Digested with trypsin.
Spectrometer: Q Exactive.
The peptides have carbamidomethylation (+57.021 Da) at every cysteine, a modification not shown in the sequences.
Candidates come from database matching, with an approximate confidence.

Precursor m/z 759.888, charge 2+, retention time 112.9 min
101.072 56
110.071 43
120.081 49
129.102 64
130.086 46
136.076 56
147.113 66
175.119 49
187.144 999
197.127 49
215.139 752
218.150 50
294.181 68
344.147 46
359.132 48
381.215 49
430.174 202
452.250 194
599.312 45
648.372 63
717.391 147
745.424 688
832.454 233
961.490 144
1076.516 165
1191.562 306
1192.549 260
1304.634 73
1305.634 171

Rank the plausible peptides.
TLIDDESPPVSFAK (confidence 0.99)

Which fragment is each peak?
imm. F (120.081); y(1)-H2O (129.102); y(1)-NH3 (130.086); y(1) (147.113); a(2) (187.144); b(2)-H2O (197.127); b(2) (215.139); y(2) (218.150); internal-PPV (294.181); internal-IDD (344.147); internal-SPPV (381.215); y(4) (452.250); y(6) (648.372); y(7) (745.424); y(8) (832.454); y(9) (961.490); y(10) (1076.516); y(11) (1191.562); y(12) (1304.634)

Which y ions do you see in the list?
y1, y2, y4, y6, y7, y8, y9, y10, y11 and y12.

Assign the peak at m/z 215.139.
The peak at m/z 215.139 comes from b(2), that is, the first 2 residues (TL), charge 1+.

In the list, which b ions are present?
b2.

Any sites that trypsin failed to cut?
None present.